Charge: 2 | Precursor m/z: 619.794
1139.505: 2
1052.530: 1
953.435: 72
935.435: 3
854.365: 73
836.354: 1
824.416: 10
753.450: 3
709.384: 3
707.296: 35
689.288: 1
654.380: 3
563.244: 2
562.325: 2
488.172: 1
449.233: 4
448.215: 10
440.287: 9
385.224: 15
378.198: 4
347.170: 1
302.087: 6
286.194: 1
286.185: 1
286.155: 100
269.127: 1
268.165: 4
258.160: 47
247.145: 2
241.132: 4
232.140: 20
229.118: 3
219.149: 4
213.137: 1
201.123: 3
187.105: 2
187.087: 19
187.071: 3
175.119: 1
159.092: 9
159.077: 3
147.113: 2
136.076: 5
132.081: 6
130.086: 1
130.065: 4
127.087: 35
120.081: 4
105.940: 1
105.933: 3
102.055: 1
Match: VWVFSGDTDGR
Chance of being right: 0.99
Not ruled out: none found
Chemical formula: C55H79N15O18
Share of listed intensity explained: 72%
Backbone bonds with an ion: 9 of 10
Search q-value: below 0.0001
Order not fixed by the main ion series: S5-G6
Interpreted peaks: y(1) (175.119), y(2) (232.140), y(3) (347.170), y(4) (448.215), y(5) (563.244), y(7) (707.296), y(8) (854.365), y(9) (953.435), y(10) (1139.505), b(2) (286.155), b(3) (385.224), y(7)-H2O (689.288), y(8)-H2O (836.354), a(2) (258.160), int(VF-CO) (219.149), int(VF) (247.145), imm F (120.081), imm W (159.092)

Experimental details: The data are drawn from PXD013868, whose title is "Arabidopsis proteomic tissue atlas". Sample origin: Arabidopsis thaliana. Recorded for this sample: strain: Columbia-0; genotype: wild type. The digestion used trypsin. Instrument: Q Exactive HF, HCD.